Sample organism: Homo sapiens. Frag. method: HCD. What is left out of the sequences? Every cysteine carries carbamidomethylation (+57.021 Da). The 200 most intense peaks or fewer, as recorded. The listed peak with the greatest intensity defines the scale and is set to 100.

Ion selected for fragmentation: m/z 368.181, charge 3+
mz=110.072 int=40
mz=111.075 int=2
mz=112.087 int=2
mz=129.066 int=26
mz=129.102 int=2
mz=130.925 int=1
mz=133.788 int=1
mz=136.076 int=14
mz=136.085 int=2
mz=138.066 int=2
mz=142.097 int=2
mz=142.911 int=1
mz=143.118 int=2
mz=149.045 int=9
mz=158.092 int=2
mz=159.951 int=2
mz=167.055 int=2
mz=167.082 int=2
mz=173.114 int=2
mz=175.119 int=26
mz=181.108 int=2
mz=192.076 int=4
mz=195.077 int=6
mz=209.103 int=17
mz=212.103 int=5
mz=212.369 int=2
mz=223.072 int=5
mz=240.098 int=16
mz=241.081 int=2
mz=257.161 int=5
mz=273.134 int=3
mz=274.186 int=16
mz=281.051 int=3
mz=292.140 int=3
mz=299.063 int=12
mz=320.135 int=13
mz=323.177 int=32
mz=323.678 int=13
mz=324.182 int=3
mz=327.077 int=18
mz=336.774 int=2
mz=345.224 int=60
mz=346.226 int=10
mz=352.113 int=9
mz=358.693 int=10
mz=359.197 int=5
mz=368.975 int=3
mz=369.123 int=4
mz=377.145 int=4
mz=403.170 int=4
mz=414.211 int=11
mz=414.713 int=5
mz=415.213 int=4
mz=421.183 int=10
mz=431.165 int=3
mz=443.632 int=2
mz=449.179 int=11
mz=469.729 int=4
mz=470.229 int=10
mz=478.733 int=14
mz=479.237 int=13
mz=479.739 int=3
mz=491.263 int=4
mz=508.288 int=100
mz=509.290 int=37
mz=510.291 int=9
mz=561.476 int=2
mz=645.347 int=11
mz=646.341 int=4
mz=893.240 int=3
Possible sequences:
  EQEAHYAVR: 99%
Molecular formula: C47H71N15O16
Calculated monoisotopic mass: 1101.5203 Da
Protein match: GTPase IMAP family member 4 (GIMAP4, Q9NUV9)
Position in protein: 285-293
Assignments: 110.07: H immonium | 111.08: H immonium iso1 | 112.09: R-NH3 immonium | 136.08: Y immonium | 158.09: y1-NH3 | 173.11: y3(2+) | 175.12: y1 | 181.11: int(AH-CO) | 209.10: int(AH) | 240.10: b2-H2O | 241.08: b2-NH3 | 257.16: y2-NH3 | 274.19: y2 | 323.18: y5(2+) | 323.68: y5(2+) iso1 | 324.18: y5(2+) iso2 | 345.22: y3 | 346.23: y3 iso1 | 358.69: y6(2+) | 359.20: y6(2+) iso1 | 414.21: y7-H2O(2+) | 414.71: y7-H2O(2+) iso1 | 415.21: y7-H2O(2+) iso2 | 478.73: y8-NH3(2+) | 479.24: y8-NH3(2+) iso1 | 479.74: y8-NH3(2+) iso2 | 491.26: y4-NH3 | 508.29: y4 | 509.29: y4 iso1 | 510.29: y4 iso2 | 645.35: y5